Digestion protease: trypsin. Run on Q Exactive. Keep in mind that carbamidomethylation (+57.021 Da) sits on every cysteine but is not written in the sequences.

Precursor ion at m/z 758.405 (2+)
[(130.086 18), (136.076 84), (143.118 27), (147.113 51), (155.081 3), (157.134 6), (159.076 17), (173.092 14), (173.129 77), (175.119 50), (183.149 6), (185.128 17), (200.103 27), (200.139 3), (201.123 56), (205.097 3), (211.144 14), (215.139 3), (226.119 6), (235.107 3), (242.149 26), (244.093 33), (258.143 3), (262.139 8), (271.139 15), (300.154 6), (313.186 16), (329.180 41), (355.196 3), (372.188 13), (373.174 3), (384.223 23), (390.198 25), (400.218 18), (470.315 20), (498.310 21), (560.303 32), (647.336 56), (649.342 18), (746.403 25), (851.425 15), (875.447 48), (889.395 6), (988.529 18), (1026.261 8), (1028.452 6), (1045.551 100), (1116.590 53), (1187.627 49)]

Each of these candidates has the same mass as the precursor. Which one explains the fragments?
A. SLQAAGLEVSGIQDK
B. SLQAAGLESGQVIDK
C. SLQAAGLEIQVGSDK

A, that is, SLQAAGLEVSGIQDK. Matched b and y fragment ions: 14 for A, 11 for B and 11 for C.

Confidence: confident, 99%
Matched peaks: 130.09 y1-NH3+ | 147.11 y1+ | 173.13 a2+ | 200.10 internal QA | 201.12 b2+ | 242.15 internal LQ | 244.09 internal QD | 258.14 internal SGI | 262.14 y2+ | 271.14 internal QAA | 300.15 internal GLE | 313.19 internal LQA | 329.18 b3+ | 372.19 y3-H2O+ | 373.17 y3-NH3+ | 384.22 internal LQAA | 390.20 y3+ | 400.22 b4+ | 560.30 y5+ | 647.34 y6+ | 649.34 y13-H2O++ | 746.40 y7+ | 875.45 y8+ | 988.53 y9+ | 1045.55 y10+ | 1116.59 y11+ | 1187.63 y12+